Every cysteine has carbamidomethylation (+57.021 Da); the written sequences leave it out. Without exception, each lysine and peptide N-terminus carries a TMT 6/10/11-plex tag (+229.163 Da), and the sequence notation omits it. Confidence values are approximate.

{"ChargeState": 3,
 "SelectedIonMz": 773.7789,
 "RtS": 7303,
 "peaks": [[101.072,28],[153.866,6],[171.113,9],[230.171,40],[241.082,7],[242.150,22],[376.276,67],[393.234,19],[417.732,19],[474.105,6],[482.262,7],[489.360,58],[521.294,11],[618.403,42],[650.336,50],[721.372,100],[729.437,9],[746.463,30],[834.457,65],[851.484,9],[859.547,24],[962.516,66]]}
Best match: YQEALQLGSQLLQELK - near certain, 99%
PTMs: only the fixed ones | Chemical formula: C99[13C]8H177N23[15N]2O31 | Monoisotopic mass: 2318.3251 Da | Mass error: -4.4 ppm | Matched intensity: 92% | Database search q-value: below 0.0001 | Species: Danio rerio | Measured neutral mass: 2318.315 Da
Assignments: y(1) 376.276; y(2) 489.360; y(3) 618.403; y(4) 746.463; y(5) 859.547; b(1) 393.234; b(2) 521.294; b(3) 650.336; b(4) 721.372; b(5) 834.457; b(6) 962.516; y(4)-NH3 729.437; internal LG 171.113; internal LQ 242.150; immonium Q 101.072; tag ion 230.171

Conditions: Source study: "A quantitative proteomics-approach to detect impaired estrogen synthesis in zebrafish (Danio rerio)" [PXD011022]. Origin (species): Danio rerio. Experimental condition: material: testis; time: 21 days exposure. The proteins were cleaved with trypsin. Acquisition was done on Q Exactive.